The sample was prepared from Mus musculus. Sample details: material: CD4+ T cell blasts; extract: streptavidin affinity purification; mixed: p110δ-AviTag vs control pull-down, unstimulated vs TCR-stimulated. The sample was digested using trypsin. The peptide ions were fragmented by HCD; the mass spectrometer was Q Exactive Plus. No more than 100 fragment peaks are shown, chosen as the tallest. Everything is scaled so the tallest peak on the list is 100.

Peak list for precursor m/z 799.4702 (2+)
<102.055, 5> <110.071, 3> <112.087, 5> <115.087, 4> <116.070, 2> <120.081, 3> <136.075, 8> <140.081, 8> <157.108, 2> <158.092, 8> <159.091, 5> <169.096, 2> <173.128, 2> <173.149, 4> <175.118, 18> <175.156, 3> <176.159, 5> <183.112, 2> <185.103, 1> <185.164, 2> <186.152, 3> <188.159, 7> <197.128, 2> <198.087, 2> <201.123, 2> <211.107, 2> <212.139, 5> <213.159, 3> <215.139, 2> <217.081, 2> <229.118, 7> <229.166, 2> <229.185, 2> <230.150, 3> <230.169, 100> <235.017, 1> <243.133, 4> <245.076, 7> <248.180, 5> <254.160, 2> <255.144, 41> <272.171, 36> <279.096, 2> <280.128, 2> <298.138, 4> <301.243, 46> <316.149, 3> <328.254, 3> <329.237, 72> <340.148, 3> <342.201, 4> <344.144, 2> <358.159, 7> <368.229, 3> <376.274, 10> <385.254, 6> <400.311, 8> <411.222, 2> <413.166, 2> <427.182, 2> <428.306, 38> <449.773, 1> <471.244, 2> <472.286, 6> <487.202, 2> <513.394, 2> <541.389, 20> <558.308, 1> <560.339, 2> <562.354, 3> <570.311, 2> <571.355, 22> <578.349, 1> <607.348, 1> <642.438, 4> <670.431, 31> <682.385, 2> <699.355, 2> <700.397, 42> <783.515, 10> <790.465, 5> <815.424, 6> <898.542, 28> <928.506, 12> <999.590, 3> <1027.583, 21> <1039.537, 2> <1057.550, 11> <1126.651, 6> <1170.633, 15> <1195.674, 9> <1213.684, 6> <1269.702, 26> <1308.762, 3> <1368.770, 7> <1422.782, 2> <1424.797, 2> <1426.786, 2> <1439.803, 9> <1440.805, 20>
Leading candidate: [+229.1629]-VVLELDEVSIPR, 0.99
Elemental formula: C69[13C]4H125N16[15N]O22
Precursor error: -1.9 ppm
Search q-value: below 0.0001
Source protein: RAS protein activator like-3 (Rasal3, Q8C2K5)
Position in protein: 409-420
Protein's organism: Mus musculus
Order taken from the database: none
Assigned peaks: 102.055: Imm-E, 112.087: Imm-R-NH3, 157.108: y(1)-H2O, 158.092: y(1)-NH3, 173.128: internal SI-CO, 175.118: y(1), 183.112: internal SI-H2O, 185.164: internal VL-CO, 201.123: internal SI, 213.159: internal VL, 215.139: internal LE-CO, 217.081: internal DE-CO, 229.118: internal LD, 230.169: whole tag, 243.133: internal LE, 245.076: internal DE, 254.160: y(2)-H2O, 255.144: y(2)-NH3, 272.171: y(2), 298.138: internal EVS-H2O, 301.243: a(1), 316.149: internal EVS, 329.237: b(1), 340.148: internal ELD-H2O, 342.201: internal VLE, 344.144: internal DEV, 358.159: internal ELD, 368.229: y(3)-NH3, 385.254: y(3), 400.311: a(2), 428.306: b(2), 471.244: internal LELD, 472.286: y(4), 487.202: internal ELDE, 513.394: a(3), 541.389: b(3), 571.355: y(5), 642.438: a(4), 670.431: b(4), 682.385: y(6)-H2O, 700.397: y(6), 783.515: b(5), 790.465: parent-H2O²⁺, 815.424: y(7), 898.542: b(6), 928.506: y(8), 999.590: a(7), 1027.583: b(7), 1039.537: y(9)-H2O, 1057.550: y(9), 1126.651: b(8), 1170.633: y(10), 1195.674: b(9)-H2O, 1213.684: b(9), 1269.702: y(11), 1308.762: b(10)-H2O